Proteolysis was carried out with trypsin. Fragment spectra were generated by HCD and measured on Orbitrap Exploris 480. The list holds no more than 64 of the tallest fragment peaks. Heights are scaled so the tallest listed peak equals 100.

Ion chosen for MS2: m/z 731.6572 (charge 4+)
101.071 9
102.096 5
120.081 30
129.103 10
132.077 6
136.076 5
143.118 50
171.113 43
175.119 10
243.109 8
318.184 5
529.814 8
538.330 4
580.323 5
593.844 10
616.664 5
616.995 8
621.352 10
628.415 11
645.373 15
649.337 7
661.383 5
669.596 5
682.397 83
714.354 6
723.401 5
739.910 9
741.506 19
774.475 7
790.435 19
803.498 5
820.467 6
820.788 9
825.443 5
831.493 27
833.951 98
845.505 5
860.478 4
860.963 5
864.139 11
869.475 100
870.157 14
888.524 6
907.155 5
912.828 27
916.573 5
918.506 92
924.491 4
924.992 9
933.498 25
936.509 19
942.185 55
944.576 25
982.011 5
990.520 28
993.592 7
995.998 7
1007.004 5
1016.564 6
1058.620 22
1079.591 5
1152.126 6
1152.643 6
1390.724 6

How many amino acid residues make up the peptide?
Number of residues: 25.

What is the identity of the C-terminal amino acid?
That is arginine (R).

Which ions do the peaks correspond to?
mz,ion
175.12,y1
628.42,y5
741.51,y6
993.59,y8
682.40,y11 2+
739.91,y12 2+
790.44,y13 2+
833.95,y14 2+
869.48,y15 2+
933.50,y16 2+
990.52,y17 2+
1152.13,y20 2+
918.51,y23 3+
942.19,y24 3+
171.11,b2
318.18,b3
621.35,b5
831.49,b7
944.58,b8
1058.62,b9
529.81,b9 2+
593.84,b10 2+
723.40,b13 2+
825.44,y14-NH3 2+
860.96,y15-NH3 2+
924.49,y16-H2O 2+
924.99,y16-NH3 2+
982.01,y17-NH3 2+
143.12,a2
803.50,a7
243.11,NQ internal
101.07,Imm-Q
120.08,Imm-F

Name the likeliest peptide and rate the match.
VAFFRPIINQASTDVRDHDINLILR
Match probability: 99%

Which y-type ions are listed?
y1, y5, y6, y8, y11, y12, y13, y14, y15, y16, y17, y20, y23 and y24.

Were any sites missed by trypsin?
Missed after R16; count 1.

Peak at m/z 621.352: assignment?
The signal at m/z 621.352 is annotated b5: the first 5 residues (VAFFR), charge 1+.